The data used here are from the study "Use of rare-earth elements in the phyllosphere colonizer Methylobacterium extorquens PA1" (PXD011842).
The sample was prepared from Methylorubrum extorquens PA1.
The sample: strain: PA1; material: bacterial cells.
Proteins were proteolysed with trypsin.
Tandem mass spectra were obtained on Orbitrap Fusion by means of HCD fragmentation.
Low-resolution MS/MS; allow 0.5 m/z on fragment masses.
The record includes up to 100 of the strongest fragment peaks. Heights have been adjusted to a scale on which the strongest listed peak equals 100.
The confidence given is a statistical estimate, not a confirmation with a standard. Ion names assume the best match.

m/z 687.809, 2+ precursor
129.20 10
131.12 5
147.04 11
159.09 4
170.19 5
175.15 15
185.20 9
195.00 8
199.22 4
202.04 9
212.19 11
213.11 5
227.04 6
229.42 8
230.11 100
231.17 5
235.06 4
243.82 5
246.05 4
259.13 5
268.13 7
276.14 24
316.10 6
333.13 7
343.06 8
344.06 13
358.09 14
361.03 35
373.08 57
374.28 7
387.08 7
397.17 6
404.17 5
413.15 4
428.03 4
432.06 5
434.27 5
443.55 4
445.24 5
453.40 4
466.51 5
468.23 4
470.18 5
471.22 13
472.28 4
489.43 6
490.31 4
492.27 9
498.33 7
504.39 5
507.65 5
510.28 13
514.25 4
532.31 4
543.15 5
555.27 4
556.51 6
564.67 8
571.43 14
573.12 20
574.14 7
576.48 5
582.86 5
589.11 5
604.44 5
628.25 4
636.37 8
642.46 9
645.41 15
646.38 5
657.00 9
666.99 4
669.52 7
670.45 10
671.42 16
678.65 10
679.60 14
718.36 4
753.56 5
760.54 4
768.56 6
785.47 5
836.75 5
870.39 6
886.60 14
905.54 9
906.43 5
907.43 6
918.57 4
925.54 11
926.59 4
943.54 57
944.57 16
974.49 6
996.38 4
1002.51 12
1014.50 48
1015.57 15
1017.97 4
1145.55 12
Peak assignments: 147.04 is y1 +K; 276.14 is y2 +E; 373.08 is y3 +P; 510.28 is y4 +H; 785.47 is y6 +QF; 886.60 is y7 +T; 943.54 is y8 +G; 1014.50 is y9 +A; 1145.55 is y10 +M; 230.11 is b2 +DN; 361.03 is b3 +M; 432.06 is b4 +A; 718.36 is b7 +GTQ; 1002.51 is b9 +FH; 129.20 is y1-H2O; 259.13 is y2-NH3; 492.27 is y4-H2O; 925.54 is y8-H2O; 212.19 is b2-H2O; 343.06 is b3-H2O; 344.06 is b3-NH3; 471.22 is b5-H2O; 202.04 is a2; 333.13 is a3; 404.17 is a4; 573.12 is b6-NH3 or y10++; 678.65 is precursor-H2O++; 944.57 is y8 M+1; 1015.57 is y9 M+1
Suggested sequence: DNMAGTQFHPEK
Confidence in the match: 0.99
Chemical formula: C58H87N17O20S; Bond coverage: 10 of 11; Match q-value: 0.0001; Protein match: Imidazole glycerol phosphate synthase subunit HisH (hisH, A0A2N9ARJ9); Residues: 359-370; Species: Methylorubrum extorquens; Precursor neutral mass: 1373.603 Da